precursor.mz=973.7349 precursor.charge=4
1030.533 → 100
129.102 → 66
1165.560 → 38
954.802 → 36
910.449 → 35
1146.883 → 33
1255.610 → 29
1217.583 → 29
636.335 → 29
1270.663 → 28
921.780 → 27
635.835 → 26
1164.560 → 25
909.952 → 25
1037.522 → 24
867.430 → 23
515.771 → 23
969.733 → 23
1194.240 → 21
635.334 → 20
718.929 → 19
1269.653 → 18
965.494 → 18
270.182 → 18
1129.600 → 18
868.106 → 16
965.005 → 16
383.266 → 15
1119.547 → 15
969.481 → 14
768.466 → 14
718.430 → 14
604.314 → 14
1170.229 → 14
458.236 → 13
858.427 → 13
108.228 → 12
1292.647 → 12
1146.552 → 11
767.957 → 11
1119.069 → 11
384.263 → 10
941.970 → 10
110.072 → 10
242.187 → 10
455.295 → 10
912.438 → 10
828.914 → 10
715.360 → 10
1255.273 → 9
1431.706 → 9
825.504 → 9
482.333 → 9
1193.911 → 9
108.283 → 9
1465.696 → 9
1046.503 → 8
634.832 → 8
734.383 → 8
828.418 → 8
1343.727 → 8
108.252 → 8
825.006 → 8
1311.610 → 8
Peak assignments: 458.236 -> y4; 734.383 -> y6; 1030.533 -> y9; 515.771 -> y9(2+); 1129.600 -> y10; 1292.647 -> y11; 715.360 -> y12(2+); 828.418 -> y14(2+); 909.952 -> y15(2+); 1217.583 -> y20(2+); 1046.503 -> y26(3+); 1146.552 -> y30(3+); 1170.229 -> y31(3+); 1193.911 -> y32(3+); 1255.273 -> y34(3+); 242.187 -> b2; 384.263 -> b4; 455.295 -> b5; 1037.522 -> b20(2+); 1119.069 -> b21(2+); 867.430 -> b24(3+); 921.780 -> b25(3+); 1431.706 -> b26(2+); 954.802 -> b26(3+); 969.481 -> p-NH3(4+); 110.072 -> imm. H; 828.914 -> y14(2+) iso1; 910.449 -> y15(2+) iso1; 969.733 -> p-NH3(4+) iso1; 1146.883 -> y30(3+) iso1; 1194.240 -> y32(3+) iso1; 1255.610 -> y34(3+) iso1
Putative peptide: KLAAAGGADAARLEYLYSHDYPEHYVPQAYLPEGR, 90%
Modified residues: none
Formula: C177H259N47O53
Precursor error: +2.3 ppm
Share of listed intensity explained: 54%
Bond coverage: 15 of 34
Protein: Replication-associated recombination protein A (Amuc_0027, B2UL85)
Protein positions: 390-424
Order not shown by the fragments: G6-D9, A10-Y15, L16-D20, P22-E23, P27-A29, Y30-L31, P32-R35
Further peaks fit a co-eluting peptide: GVLLVDGKPAMNFPVCTGK, 2+, precursor 973.52. Ions: 270.182 -> b3; 383.266 -> b4; 482.333 -> b5; 604.314 -> y6; 1164.560 -> y11

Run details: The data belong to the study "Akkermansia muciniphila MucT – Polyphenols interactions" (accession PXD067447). Biological source: Akkermansia muciniphila ATCC BAA-835. Recorded for this sample: strain: MucT (ATCC BAA-835); material: cells; medium: basal medium; treatment: vehicle control; time: 21 h. The protein sample was treated with trypsin for digestion. Fragmentation was carried out by HCD, with Orbitrap Exploris 480 as the instrument.